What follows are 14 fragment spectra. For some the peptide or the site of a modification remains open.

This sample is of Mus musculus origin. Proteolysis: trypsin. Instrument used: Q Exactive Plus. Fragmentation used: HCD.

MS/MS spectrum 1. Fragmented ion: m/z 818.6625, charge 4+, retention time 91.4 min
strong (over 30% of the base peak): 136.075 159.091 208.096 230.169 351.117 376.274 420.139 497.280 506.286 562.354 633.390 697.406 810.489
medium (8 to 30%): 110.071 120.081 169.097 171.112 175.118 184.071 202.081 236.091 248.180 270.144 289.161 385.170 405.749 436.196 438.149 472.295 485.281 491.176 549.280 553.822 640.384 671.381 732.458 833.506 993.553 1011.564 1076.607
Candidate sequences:
1. (+229.16)-ELPAGINSIVAIASYTGYNQEDSVIM(+15.99)NR as its M+1 isotope - 45%
2. (+229.16)-ELPAGINSIVAIASYTGYN(+0.98)QEDSVIM(+15.99)NR - 35%
3. (+229.16)-ELPAGINSIVAIASYTGYNQ(+0.98)EDSVIM(+15.99)NR - 10%
Taxon: Mus musculus; Precursor neutral mass: 3270.621 Da (M+1 peak)
What each peak is, taking the likeliest candidate:
immonium Y: 136.075
y1: 175.118
tag ion: 230.169
y2: 289.161
y3: 436.196
b2: 472.295
y4-CH4SO: 485.281
y4: 549.280
b4: 640.384
y6-CH4SO: 671.381
b5: 697.406
b6: 810.489
b8-H2O: 993.553
b8: 1011.564

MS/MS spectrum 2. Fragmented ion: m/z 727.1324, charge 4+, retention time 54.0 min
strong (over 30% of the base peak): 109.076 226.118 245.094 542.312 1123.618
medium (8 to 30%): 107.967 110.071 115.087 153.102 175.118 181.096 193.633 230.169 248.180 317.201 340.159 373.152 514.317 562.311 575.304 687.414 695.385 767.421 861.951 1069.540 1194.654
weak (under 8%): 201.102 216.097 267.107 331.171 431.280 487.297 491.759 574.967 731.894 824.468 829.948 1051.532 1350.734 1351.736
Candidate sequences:
1. (+229.16)-SPQPQNTSLPM(+15.99)QGVAPTTHSIAQIR as its M+1 isotope - 95%
Modified residues: a TMT 6/10/11-plex tag on the N-terminus and oxidation on M11; Share of listed intensity explained: 72%; Taxon: Mus musculus; Precursor neutral mass: 2904.500 Da (M+1 peak)
What each peak is:
immonium H: 110.071
y1: 175.118
internal NT: 216.097
internal PQ: 226.118
tag ion: 230.169
internal PM(+15.99): 245.094
b1: 317.201
internal PQN: 340.159
internal PM(+15.99)Q: 373.152
y4: 487.297
a3: 514.317
b3: 542.312
y10^2+: 562.311
y16^3+: 574.967
y16^3+ 13C: 575.304
y6: 687.414
b5: 767.421
y7: 824.468
y16-CH4SO^2+: 829.948
y16^2+: 861.951
b8-H2O: 1051.532
b8: 1069.540
y10: 1123.618
y11: 1194.654
y13: 1350.734
y13 13C: 1351.736

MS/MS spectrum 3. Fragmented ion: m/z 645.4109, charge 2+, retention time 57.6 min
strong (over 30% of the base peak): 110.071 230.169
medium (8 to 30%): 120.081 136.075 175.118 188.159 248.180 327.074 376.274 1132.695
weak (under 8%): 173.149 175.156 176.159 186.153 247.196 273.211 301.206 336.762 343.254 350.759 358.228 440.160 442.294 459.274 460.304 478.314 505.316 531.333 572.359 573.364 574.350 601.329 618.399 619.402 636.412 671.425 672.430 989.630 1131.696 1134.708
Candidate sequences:
1. (+229.16)-AGTLVIEK(+229.16) as its M+1 isotope - 99%
Modified residues: a TMT 6/10/11-plex tag on the N-terminus and a TMT 6/10/11-plex tag on K8; Share of listed intensity explained: 49%; Taxon: Mus musculus; Precursor neutral mass: 1288.807 Da (M+1 peak)
What each peak is:
tag ion: 230.169
a1: 273.211
b1: 301.206
b2: 358.228
y1: 376.274
b3: 459.274
y2: 505.316
b4: 572.359
b4 13C: 573.364
y3: 618.399
y3 13C: 619.402
b5: 671.425
b5 13C: 672.430

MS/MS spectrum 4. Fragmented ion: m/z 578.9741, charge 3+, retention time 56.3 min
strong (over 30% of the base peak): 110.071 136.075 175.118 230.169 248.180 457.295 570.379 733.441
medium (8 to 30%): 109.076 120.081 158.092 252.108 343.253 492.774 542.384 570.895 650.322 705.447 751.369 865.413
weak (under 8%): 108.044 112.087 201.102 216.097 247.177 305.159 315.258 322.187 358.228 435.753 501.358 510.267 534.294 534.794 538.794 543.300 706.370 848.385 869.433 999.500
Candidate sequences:
1. (+229.16)-INIYHNTAS(-18.01)STFR - 70%
2. (+229.16)-INIYHNTASS(-18.01)TFR - 5%
3. (+229.16)-INIYHNT(-18.01)ASSTFR - 5%
4. (+229.16)-INIYHNTASST(-18.01)FR - 5%
Taxon: Mus musculus; Precursor neutral mass: 1733.900 Da
What each peak is, taking the likeliest candidate:
immonium H: 110.071
immonium R-NH3: 112.087
immonium F: 120.081
immonium Y: 136.075
y1-NH3: 158.092
y1: 175.118
internal NT: 216.097
tag ion: 230.169
internal HN: 252.108
y2-NH3: 305.159
a1: 315.258
y2: 322.187
b1: 343.253
b5^2+: 435.753
b2: 457.295
b6^2+: 492.774
y4: 510.267
b7-H2O^2+: 534.294
a3: 542.384
b7^2+: 543.300
b3: 570.379
y6: 650.322
a4: 705.447
b4: 733.441
y7: 751.369
y8-NH3: 848.385
y8: 865.413

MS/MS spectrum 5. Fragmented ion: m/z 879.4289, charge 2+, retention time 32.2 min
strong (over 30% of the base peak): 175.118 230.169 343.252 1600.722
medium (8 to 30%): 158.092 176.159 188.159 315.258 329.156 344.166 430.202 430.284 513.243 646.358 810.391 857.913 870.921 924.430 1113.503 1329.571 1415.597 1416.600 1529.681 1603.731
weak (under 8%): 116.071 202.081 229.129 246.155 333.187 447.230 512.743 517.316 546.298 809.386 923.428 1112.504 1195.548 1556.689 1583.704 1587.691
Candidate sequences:
1. (+229.16)-LSSEM(+31.99)NTSTVNSAR - 90%
Modified residues: a TMT 6/10/11-plex tag on the N-terminus and dioxidation on M5; Share of listed intensity explained: 59%; Taxon: Mus musculus; Precursor neutral mass: 1756.843 Da
What each peak is:
y1-NH3: 158.092
y1: 175.118
internal NS: 202.081
y2-NH3: 229.129
tag ion: 230.169
y2: 246.155
a1: 315.258
y3: 333.187
b1: 343.252
y4-NH3: 430.202
b2: 430.284
y4: 447.230
b3: 517.316
y5: 546.298
b4: 646.358
b5: 809.386
b5 13C: 810.391
parent-NH3^2+: 870.921
b6: 923.428
y10: 1112.504
y13: 1415.597

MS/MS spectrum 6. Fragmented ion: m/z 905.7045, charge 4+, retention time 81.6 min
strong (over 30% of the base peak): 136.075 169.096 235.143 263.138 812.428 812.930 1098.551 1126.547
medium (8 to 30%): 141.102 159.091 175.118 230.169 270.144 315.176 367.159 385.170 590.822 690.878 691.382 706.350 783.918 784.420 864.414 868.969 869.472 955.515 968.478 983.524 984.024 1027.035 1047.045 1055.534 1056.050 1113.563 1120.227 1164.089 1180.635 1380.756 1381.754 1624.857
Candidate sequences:
1. YVLTGRYDSAPATDGSGTALGWTVAWK(+229.16)NNYR - 90%
Modified residues: a TMT 6/10/11-plex tag on K27; Share of listed intensity explained: 84%; Taxon: Streptomyces avidinii; Precursor neutral mass: 3618.789 Da
What each peak is:
immonium Y: 136.075
internal AP-CO: 141.102
immonium W: 159.091
internal AP: 169.096
y1: 175.118
tag ion: 230.169
a2: 235.143
b2: 263.138
internal PAT: 270.144
internal TGR: 315.176
internal PATD: 385.170
y7^2+: 590.822
y9^2+: 690.878
y9^2+ 13C: 691.382
y10^2+: 783.918
y10^2+ 13C: 784.420
y11^2+: 812.428
y11^2+ 13C: 812.930
y12^2+: 868.969
y12^2+ 13C: 869.472
b8: 968.478
y15^2+: 983.524
y15^2+ 13C: 984.024
y16^2+: 1027.035
y17-NH3^2+: 1047.045
a10: 1098.551
b10: 1126.547
y7: 1180.635
y9: 1380.756
y9 13C: 1381.754

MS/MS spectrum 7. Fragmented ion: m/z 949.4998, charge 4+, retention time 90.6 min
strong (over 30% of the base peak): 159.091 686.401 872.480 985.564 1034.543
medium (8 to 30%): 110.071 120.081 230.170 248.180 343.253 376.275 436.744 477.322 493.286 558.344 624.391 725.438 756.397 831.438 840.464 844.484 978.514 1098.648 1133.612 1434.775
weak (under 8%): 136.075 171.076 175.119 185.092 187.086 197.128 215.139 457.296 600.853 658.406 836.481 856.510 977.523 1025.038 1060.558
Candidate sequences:
1. (+229.16)-NTQWLLTSGTTEANAWK(+229.16)STLVGHDTFTK(+229.16) - 85%
2. another sequence or form - 15%
Modified residues: a TMT 6/10/11-plex tag on the N-terminus, a TMT 6/10/11-plex tag on K17 and a TMT 6/10/11-plex tag on K28; Share of listed intensity explained: 59%; Taxon: Streptomyces avidinii; Precursor neutral mass: 3793.970 Da
What each peak is:
immonium H: 110.071
immonium F: 120.081
immonium W: 159.091
internal LT-H2O: 197.128
internal LT: 215.139
tag ion: 230.170
y1: 376.275
y2: 477.322
y3: 624.391
y4: 725.438
y5: 840.464
a5: 844.484
b5: 872.480
y6: 977.523
b6: 985.564
y7: 1034.543
y8: 1133.612
y11: 1434.775

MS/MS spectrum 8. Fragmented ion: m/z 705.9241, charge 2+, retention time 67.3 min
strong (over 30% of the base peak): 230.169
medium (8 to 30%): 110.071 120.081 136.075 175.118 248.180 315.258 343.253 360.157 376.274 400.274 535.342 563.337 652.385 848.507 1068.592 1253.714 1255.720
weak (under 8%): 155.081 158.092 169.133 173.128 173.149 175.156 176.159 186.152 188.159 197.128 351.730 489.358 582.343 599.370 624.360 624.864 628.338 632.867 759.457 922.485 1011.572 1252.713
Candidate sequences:
1. (+229.16)-IGYPVM(+31.99)IK(+229.16) - 90%
Modified residues: a TMT 6/10/11-plex tag on the N-terminus, dioxidation on M6 and a TMT 6/10/11-plex tag on K8; Share of listed intensity explained: 68%; Precursor neutral mass: 1409.834 Da
What each peak is:
immonium Y: 136.075
internal PV-CO: 169.133
internal PV: 197.128
tag ion: 230.169
a1: 315.258
b1: 343.253
internal PVM(+31.99): 360.157
y1: 376.274
b2: 400.274
y2: 489.358
a3: 535.342
b3: 563.337
y3: 652.385
b5: 759.457
y5: 848.507
b6: 922.485
y6: 1011.572
y7: 1068.592

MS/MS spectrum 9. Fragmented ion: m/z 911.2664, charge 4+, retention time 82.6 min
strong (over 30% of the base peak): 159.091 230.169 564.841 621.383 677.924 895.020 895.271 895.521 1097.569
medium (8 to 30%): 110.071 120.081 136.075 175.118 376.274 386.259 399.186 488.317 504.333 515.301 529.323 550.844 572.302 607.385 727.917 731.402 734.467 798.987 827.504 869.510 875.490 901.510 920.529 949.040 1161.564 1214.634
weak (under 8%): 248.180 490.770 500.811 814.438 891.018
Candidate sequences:
1. (+229.16)-GIDK(+229.16)QGALLLEQDGIIK(+229.16)PWM(+15.99)GGEISLR as its M+1 isotope - 85%
2. (+229.16)-GIDK(+229.16)QGALLLEQDGIIK(+229.16)PW(+15.99)MGGEISLR as its M+1 isotope - 10%
Modified residues: a TMT 6/10/11-plex tag on the N-terminus, a TMT 6/10/11-plex tag on K4, a TMT 6/10/11-plex tag on K17 and oxidation on M20; Share of listed intensity explained: 81%; Taxon: Escherichia coli; Precursor neutral mass: 3641.036 Da (M+1 peak)
What each peak is, taking the likeliest candidate:
immonium W: 159.091
y1: 175.118
tag ion: 230.169
y4: 488.317
b5^2+: 500.811
b3: 515.301
b6^2+: 529.323
b7^2+: 564.841
b8^2+: 621.383
b9^2+: 677.924
y7: 731.402
b10^2+: 734.467
b11^2+: 798.987
y8-CH4SO: 814.438
b17^3+: 827.504
y14-CH4SO^2+: 869.510
parent-CH4SO^4+: 895.020
parent-CH4SO^4+ 13C: 895.271
parent-CH4SO^4+ 13C2: 895.521
y14^2+: 901.510
b13^2+: 920.529
b14^2+: 949.040
y10-CH4SO: 1097.569
y10: 1161.564

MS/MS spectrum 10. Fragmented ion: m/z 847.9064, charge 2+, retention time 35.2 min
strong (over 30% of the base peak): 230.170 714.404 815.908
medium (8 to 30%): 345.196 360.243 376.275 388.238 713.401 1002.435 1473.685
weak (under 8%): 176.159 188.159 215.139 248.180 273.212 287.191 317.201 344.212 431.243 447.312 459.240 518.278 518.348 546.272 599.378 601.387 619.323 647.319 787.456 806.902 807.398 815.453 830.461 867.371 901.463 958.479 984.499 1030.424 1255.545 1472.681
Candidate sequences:
1. (+229.16)-DNSTM(+31.99)GYM(+15.99)AAK(+229.16) - 90%
Modified residues: a TMT 6/10/11-plex tag on the N-terminus, dioxidation on M5, oxidation on M8 and a TMT 6/10/11-plex tag on K11; Share of listed intensity explained: 56%; Taxon: Mus musculus; Precursor neutral mass: 1693.798 Da
What each peak is:
tag ion: 230.170
a1: 317.201
b1: 345.196
y1: 376.275
a2: 431.243
y2: 447.312
b2: 459.240
a3: 518.278
y3: 518.348
b3: 546.272
y4-CH4SO: 601.387
a4: 619.323
b4: 647.319
parent-CH4SO^2+: 815.908
b6: 867.371
y7-CH4SO: 984.499
a7: 1002.435
b7: 1030.424
b10-CH4SO: 1255.545

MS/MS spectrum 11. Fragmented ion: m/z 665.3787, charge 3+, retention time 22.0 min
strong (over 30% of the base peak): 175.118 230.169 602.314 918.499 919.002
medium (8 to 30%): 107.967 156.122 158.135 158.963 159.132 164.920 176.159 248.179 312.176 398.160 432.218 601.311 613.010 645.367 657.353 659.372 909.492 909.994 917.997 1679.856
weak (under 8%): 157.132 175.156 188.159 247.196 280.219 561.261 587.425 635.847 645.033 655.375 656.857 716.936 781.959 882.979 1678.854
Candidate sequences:
1. (+229.16)-K(+229.16)QGSSK(+229.16)EEQER as its M+1 isotope - 75%
2. another sequence or form - 25%
Precursor neutral mass: 1993.114 Da (M+1 peak)
What each peak is:
y1: 175.118
tag ion: 230.169
y3: 432.218
y4: 561.261
b1: 587.425
y8-H2O^2+: 602.314
parent-NH3^3+: 659.372
b7^2+: 716.936

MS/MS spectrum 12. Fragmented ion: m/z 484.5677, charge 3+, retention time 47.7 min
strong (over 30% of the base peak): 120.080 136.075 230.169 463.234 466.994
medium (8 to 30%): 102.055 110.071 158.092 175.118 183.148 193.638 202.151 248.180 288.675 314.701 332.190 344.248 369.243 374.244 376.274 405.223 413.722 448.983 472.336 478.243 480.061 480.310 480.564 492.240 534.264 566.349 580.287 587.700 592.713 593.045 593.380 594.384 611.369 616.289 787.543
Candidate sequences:
1. (+229.16)-RW(+31.99)SYEM(+15.99)FR - 35%
2. another sequence or form - 65%
Precursor neutral mass: 1450.681 Da
What each peak is:
immonium E: 102.055
immonium F: 120.080
immonium Y: 136.075
y1-NH3: 158.092
y1: 175.118
b1^2+: 193.638
tag ion: 230.169
y3-CH4SO: 405.223
parent-CH4SO^3+: 463.234
b5^2+: 492.240
y4-CH4SO: 534.264

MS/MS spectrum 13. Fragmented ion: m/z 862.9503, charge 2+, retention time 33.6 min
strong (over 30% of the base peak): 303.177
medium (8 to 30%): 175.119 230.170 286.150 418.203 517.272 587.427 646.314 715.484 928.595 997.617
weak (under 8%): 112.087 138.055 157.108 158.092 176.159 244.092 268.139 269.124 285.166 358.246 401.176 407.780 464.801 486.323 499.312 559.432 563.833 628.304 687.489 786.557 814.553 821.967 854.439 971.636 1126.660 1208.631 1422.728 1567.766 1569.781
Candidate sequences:
1. (+229.16)-K(+229.16)QVNC(+47.98)EVDQR - 90%
Modified residues: a TMT 6/10/11-plex tag on the N-terminus, a TMT 6/10/11-plex tag on K1 and trioxidation on C5; Share of listed intensity explained: 83%; Taxon: Mus musculus; Precursor neutral mass: 1723.886 Da
What each peak is:
immonium R-NH3: 112.087
y1-H2O: 157.108
y1-NH3: 158.092
y1: 175.119
tag ion: 230.170
internal DQ: 244.092
y2-H2O: 285.166
y2-NH3: 286.150
y2: 303.177
y3-NH3: 401.176
y3: 418.203
y4: 517.272
a1: 559.432
b1: 587.427
y5-H2O: 628.304
y5: 646.314
a2: 687.489
b2: 715.484
a3: 786.557
b3: 814.553
parent-NH3^2+: 854.439
b4: 928.595
b6: 1208.631
b8: 1422.728

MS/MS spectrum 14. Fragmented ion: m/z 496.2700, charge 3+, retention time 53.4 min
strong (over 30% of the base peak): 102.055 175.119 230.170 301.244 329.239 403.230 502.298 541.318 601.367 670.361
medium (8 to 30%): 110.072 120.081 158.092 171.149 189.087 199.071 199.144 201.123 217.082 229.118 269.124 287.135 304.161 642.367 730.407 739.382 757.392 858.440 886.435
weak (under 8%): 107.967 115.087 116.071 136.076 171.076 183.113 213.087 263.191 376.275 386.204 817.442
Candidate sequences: no reliable match
Precursor neutral mass: 1485.788 Da